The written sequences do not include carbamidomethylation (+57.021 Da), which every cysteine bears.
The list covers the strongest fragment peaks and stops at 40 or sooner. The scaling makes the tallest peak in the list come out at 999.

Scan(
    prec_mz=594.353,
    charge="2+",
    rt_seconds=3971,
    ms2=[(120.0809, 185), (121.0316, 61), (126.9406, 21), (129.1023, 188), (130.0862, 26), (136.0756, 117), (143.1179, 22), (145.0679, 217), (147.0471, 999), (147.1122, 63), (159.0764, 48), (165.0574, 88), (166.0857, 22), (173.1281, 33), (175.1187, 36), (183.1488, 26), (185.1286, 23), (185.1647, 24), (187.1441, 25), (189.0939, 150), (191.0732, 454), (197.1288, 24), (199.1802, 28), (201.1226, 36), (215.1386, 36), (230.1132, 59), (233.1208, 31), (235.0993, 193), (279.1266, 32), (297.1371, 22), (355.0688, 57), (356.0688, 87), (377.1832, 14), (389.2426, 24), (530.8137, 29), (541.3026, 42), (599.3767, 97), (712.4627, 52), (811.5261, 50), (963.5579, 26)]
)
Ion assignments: 120.08 (F immonium); 129.10 (y(1)-H2O); 130.09 (y(1)-NH3); 147.11 (y(1)); 159.08 (b(2)); 230.11 (b(3)); 377.18 (b(4)); 389.24 (y(3)); 599.38 (y(5)); 712.46 (y(6)); 811.53 (y(7))
Peptide candidates:
#1 TGAFVIPILEK, high, 99%
Molecular formula: C57H94N12O15
Calculated mass: 1186.6962 Da
Explained intensity: 21%
Bond coverage: 7 of 10
Precursor neutral mass: 1186.691 Da

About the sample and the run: The proteins were cleaved with trypsin. Ions fragmented via HCD.